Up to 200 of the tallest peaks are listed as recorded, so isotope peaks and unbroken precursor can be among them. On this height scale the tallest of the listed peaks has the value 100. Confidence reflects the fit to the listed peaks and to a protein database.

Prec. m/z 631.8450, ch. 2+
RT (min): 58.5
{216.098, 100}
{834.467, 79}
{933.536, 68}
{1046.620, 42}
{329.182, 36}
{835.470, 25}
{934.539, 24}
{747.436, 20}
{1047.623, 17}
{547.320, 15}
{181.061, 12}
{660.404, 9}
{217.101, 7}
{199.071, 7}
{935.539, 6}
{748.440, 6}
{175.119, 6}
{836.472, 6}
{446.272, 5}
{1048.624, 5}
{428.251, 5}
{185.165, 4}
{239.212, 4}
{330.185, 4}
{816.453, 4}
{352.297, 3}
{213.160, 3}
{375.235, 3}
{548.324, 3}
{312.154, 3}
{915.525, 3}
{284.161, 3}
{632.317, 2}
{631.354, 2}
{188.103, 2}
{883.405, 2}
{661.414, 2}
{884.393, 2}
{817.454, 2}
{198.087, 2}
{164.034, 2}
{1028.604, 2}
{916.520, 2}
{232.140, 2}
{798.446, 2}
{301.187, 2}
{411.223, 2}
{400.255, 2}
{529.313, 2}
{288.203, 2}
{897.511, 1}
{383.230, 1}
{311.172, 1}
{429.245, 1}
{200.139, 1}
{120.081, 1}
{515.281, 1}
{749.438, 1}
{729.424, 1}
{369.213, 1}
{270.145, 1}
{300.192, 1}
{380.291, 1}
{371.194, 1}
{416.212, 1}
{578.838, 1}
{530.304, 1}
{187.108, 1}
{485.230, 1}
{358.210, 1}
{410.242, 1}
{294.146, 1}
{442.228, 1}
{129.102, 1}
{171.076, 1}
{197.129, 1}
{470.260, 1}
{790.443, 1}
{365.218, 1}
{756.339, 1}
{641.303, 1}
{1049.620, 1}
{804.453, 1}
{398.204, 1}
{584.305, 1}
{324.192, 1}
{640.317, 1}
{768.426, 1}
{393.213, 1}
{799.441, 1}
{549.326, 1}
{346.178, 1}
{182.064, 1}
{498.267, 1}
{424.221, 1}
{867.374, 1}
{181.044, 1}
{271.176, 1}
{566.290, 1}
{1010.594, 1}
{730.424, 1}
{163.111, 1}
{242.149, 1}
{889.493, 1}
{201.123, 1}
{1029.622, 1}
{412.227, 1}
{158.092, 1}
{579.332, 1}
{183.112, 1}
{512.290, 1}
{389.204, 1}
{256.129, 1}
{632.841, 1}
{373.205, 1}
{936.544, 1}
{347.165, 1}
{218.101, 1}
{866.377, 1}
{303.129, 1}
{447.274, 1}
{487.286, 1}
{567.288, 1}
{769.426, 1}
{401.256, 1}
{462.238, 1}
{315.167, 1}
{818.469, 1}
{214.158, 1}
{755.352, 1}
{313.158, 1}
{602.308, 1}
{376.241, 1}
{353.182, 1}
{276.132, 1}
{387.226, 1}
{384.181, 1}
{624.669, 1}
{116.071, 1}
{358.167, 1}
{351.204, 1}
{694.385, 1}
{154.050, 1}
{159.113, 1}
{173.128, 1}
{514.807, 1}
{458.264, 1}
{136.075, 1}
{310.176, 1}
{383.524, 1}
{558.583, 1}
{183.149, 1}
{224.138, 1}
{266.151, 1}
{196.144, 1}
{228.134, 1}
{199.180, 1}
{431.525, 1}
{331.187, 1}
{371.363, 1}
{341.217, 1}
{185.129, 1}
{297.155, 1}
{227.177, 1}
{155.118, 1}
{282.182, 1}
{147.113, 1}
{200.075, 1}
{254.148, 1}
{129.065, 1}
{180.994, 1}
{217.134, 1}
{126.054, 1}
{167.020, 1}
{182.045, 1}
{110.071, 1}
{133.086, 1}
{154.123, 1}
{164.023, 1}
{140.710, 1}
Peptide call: SQIVSSITASLR as its M+1 isotope, probability 0.90
Mods: none
Elemental formula: C53H96N16O19
Calculated monoisotopic mass: 1260.7038 Da
Backbone bonds with an ion: 10 of 11
Neutral mass: 1261.675 Da (M+1 peak)
Fragment annotation:
y1 175.119
y2 288.203
y3 375.235
y4 446.272
y5 547.320
y6 660.404
y7 747.436
y8 834.467
y9 933.536
y10 1046.620
b2 216.098
b3 329.182
b4 428.251
b5 515.281
b6 602.308
b8 816.453
y1-NH3 158.092
y2-NH3 271.176
y3-NH3 358.210
y4-NH3 429.245
y5-H2O 529.313
y7-H2O 729.424
y7-H2O^2 365.218
y9-H2O 915.525
y9-H2O^2 458.264
y10-H2O 1028.604
y10-H2O^2 514.807
y11-H2O^2 578.838
y11-NH3^2 579.332
b2-H2O 198.087
b2-NH3 199.071
b3-H2O 311.172
b3-NH3 312.154
b4-H2O 410.242
b4-NH3 411.223
b6-H2O 584.305
a2 188.103
a3 301.187
a4 400.255
a5 487.286
internal-VS-CO 159.113
internal-SI-CO 173.128
internal-SI-H2O 183.112
internal-IV-CO 185.165
internal-VS 187.108
internal-SI 201.123
internal-IV 213.160
internal-QI 242.149
internal-IVS-H2O 282.182
internal-IVS 300.192
internal-QIV 341.217
internal-SITA 373.205
internal-IVSS 387.226
internal-SSIT 389.204
b2-NH3 isotope 200.075
b2 isotope 217.101
b3-NH3 isotope 313.158
b3 isotope 330.185
b3 2nd isotope 331.187
y3 isotope 376.241
a4 isotope 401.256
b4-NH3 isotope 412.227
y4 isotope 447.274
y5 isotope 548.324
y5 2nd isotope 549.326
y7-H2O isotope 730.424
y7 isotope 748.440
y7 2nd isotope 749.438
b8 isotope 817.454
y8 isotope 835.470
y8 2nd isotope 836.472
y9-H2O isotope 916.520
y9 isotope 934.539
y9 2nd isotope 935.539
y9 3rd isotope 936.544
y10 isotope 1047.623
y10 2nd isotope 1048.624
y10 3rd isotope 1049.620

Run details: Sample organism: Homo sapiens. Precursors were fragmented using HCD.